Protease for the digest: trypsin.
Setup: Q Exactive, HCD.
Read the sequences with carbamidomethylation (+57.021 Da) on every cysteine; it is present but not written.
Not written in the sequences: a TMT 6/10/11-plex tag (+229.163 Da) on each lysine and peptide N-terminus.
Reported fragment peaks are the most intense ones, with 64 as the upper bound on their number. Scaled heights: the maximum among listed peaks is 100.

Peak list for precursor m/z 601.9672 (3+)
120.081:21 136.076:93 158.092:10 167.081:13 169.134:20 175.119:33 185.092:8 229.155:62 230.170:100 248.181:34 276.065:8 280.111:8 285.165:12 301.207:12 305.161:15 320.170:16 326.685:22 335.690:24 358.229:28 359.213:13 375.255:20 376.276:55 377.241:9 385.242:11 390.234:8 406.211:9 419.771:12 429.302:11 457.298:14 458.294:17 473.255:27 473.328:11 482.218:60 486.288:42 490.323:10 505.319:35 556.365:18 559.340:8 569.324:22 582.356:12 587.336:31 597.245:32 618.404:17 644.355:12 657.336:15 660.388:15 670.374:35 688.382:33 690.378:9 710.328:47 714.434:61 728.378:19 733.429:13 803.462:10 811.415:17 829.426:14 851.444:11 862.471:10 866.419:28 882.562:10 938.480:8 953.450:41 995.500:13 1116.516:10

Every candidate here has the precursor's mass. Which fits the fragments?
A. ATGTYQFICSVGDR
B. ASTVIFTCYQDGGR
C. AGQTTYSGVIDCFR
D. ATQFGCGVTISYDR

AGQTTYSGVIDCFR, labeled C.

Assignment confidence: high, 99%
Peaks accounted for: 230.170 -> cleaved tag, 136.076 -> immonium Y, 482.218 -> y3, 710.328 -> y5, 486.288 -> b3, 953.450 -> y8, 670.374 -> b5-H2O, 175.119 -> y1, 688.382 -> b5, 597.245 -> y4, 587.336 -> b4, 358.229 -> b2, 866.419 -> y7, 569.324 -> b4-H2O, 120.081 -> immonium F, 458.294 -> a3, 660.388 -> a5, 305.161 -> y2-NH3, 995.500 -> b8, 301.207 -> b1, 851.444 -> b6, 1116.516 -> y9, 158.092 -> y1-NH3, 938.480 -> b7, 559.340 -> a4, 276.065 -> internal-DC